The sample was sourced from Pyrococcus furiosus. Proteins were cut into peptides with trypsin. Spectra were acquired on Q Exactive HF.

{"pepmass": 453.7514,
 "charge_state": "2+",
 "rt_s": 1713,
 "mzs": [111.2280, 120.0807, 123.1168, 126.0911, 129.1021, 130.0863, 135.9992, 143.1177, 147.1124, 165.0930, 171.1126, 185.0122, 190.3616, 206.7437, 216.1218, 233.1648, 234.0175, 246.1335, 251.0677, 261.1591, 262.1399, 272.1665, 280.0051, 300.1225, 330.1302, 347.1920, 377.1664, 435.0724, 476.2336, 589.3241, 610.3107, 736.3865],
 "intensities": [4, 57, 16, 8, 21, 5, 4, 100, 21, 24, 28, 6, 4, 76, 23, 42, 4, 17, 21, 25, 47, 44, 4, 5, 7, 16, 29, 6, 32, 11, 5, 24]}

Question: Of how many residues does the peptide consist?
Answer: Length: 8 residues.

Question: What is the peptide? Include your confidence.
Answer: AVFIVDDK
Assignment confidence: very high

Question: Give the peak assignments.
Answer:
y1 +K 147.1124
y2 +D 262.1399
y3 +D 377.1664
y4 +V 476.2336
y5 +I 589.3241
y6 +F 736.3865
b2 +AV 171.1126
y1-H2O 129.1021
y1-NH3 130.0863
a2 143.1177
int. FI-CO 233.1648
int. FI 261.1591
int. VDD 330.1302
immonium F 120.0807

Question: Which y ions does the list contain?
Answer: y1, y2, y3, y4, y5 and y6.